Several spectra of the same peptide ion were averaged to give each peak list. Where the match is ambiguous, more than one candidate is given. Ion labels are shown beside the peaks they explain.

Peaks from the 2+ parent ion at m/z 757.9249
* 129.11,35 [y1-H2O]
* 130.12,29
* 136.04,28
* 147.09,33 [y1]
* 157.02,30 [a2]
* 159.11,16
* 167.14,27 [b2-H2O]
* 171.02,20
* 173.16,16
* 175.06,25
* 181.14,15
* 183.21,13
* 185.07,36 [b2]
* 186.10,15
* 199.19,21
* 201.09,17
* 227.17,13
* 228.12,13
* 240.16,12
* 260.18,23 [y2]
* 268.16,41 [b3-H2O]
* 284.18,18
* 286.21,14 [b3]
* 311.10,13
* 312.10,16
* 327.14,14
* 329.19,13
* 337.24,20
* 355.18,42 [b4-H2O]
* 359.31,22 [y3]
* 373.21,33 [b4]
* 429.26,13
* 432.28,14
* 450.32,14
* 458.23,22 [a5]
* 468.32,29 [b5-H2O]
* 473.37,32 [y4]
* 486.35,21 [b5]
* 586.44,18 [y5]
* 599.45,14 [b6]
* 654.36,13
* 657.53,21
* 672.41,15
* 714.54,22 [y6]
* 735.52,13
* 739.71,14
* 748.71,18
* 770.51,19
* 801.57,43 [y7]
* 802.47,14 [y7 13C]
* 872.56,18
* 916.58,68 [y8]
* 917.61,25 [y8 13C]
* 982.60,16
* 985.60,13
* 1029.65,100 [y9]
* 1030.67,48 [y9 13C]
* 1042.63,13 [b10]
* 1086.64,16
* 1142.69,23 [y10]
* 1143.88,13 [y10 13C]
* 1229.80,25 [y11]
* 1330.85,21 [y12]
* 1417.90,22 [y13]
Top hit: PSTSILDSQINVLK
Est. probability: 99%
Could also be: -
PTMs: none; Molecular formula: C66H115N17O23; Theoretical neutral mass: 1513.8352 Da; Bonds covered: 13 of 13

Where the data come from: Derived from Zea mays. Fragmentation was done with HCD. The fragment scans are low resolution (about ±0.5 m/z).